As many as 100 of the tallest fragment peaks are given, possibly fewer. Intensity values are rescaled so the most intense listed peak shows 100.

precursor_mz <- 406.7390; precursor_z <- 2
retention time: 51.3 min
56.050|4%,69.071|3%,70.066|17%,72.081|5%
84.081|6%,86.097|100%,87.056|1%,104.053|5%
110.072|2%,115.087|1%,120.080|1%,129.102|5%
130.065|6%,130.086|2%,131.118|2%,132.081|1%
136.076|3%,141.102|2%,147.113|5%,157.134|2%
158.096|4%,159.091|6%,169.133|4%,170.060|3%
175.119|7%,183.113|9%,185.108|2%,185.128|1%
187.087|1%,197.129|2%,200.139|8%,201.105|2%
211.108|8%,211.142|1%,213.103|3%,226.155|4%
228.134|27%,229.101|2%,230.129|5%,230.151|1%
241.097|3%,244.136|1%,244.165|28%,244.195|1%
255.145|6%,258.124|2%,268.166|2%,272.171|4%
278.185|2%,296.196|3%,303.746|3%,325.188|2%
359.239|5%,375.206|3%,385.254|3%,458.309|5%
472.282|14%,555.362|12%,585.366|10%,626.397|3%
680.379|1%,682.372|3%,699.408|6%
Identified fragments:
147.113 y1 +K
244.165 y2 +P
375.206 y3 +M
228.134 b2 +LN
129.102 y1-H2O
130.086 y1-NH3
226.155 y2-H2O
682.372 y6-NH3
211.108 b2-NH3
200.139 a2
201.105 int. PM-CO
211.142 int. LP
229.101 int. PM
325.188 int. NLP
70.066 imm(P)
84.081 imm(K-NH3)
86.097 imm(L/I)
87.056 imm(N)
104.053 imm(M)
Possible peptides:
1. LNLPMPK: 0.85
2. something else: 0.15
Molecular formula: C37H65N9O9S; Precursor error: +1.0 ppm; Intensity explained: 58%; Backbone bonds with an ion: 4 of 6; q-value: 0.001; Measured neutral mass: 811.463 Da

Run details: The analysed material came from Fructobacillus tropaeoli. The sample: strain: CRL 2034; material: cell-free extract; medium: MRSf; time: 24 h growth; extract: size-exclusion chromatography selenium peak fraction, trypsin digest. Proteins were cut into peptides with trypsin. How were the spectra acquired? On Q Exactive HF, using HCD.